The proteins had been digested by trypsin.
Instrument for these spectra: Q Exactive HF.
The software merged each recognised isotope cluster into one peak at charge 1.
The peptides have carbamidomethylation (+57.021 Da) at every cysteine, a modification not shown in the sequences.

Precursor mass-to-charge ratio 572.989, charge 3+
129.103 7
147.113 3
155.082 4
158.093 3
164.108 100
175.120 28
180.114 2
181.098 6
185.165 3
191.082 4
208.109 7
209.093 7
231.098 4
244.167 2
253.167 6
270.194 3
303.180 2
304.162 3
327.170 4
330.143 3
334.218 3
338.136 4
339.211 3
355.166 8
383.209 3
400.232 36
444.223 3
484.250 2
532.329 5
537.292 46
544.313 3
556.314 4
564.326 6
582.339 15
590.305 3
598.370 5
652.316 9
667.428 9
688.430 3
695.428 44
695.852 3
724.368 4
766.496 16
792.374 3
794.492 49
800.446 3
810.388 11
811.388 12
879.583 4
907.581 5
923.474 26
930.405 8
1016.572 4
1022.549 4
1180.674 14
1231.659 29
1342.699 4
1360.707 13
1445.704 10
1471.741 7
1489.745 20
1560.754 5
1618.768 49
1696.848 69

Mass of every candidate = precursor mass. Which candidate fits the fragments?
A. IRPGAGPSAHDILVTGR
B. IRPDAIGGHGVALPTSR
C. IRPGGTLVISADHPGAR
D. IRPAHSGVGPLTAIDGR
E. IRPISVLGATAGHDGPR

Option C.

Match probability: 0.99
Peak labels: 794.492 [b8]; 537.292 [y5]; 695.428 [b7]; 400.232 [y4]; 175.120 [y1]; 923.474 [y9]; 766.496 [a8]; 582.339 [b6]; 1180.674 [b12]; 810.388 [y8]; 667.428 [a7]; 652.316 [y6]; 253.167 [b2-NH3]; 564.326 [b6-H2O]; 907.581 [b9]; 1022.549 [y10]; 879.583 [a9]; 792.374 [y8-H2O]; 158.093 [y1-NH3]; 383.209 [y4-NH3]; 339.211 [b7-H2O²⁺]; 270.194 [b2]; 303.180 [y3]